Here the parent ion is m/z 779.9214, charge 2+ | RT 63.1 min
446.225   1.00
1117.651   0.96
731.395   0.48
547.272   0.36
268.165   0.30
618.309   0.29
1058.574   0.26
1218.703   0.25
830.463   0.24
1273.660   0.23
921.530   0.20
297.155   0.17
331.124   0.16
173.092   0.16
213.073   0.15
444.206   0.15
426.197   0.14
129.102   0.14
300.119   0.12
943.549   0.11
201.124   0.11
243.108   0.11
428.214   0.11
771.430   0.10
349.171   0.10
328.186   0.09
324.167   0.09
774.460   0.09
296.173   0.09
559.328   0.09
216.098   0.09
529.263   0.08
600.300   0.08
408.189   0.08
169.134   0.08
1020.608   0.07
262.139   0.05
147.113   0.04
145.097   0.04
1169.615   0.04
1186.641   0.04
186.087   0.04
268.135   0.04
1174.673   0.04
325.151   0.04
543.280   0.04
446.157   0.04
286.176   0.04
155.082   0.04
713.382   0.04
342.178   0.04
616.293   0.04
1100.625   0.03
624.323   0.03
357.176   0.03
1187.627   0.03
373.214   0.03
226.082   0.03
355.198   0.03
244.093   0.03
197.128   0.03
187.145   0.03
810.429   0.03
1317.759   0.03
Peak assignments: 129.102 [y1-18], 145.097 [a2], 147.113 [y1], 155.082 [b2-18], 173.092 [b2], 201.124 [int. IS], 216.098 [int. SQ], 244.093 [int. QD], 262.139 [y2], 268.165 [b3-18], 286.176 [b3], 300.119 [int. PSD], 328.186 [int. DLV], 331.124 [int. SQD], 349.171 [y3], 355.198 [b4-18], 357.176 [int. QDL], 428.214 [y4-18], 444.206 [int. ISQD], 446.225 [y4], 529.263 [y5-18], 547.272 [y5], 600.300 [y6-18], 616.293 [b6], 618.309 [y6], 713.382 [y7-18], 731.395 [y7], 810.429 [b8-18], 830.463 [y8], 943.549 [y9], 1058.574 [y10], 1169.615 [y11-17], 1186.641 [y11], 1273.660 [y12]
Peptide call: ATISQDLVLATPSDK (secure, 99%)
Formula: C67H115N17O25 | Mass error: +2.1 ppm | Bond coverage: 13 of 14 | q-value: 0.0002 | Protein's organism: Dreissena polymorpha | Neutral mass: 1557.828 Da
Probably co-isolated: QGGVTPVFFNIRPK (2+, m/z 780.43): 186.087 [b2], 243.108 [b3], 342.178 [b4], 774.460 [y6], 921.530 [y7], 1117.651 [y9], 1218.703 [y10], 1317.759 [y11]

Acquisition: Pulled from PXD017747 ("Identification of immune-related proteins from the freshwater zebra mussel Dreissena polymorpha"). Organism of origin: Dreissena polymorpha. Protease used: trypsin. MS used: Q Exactive HF.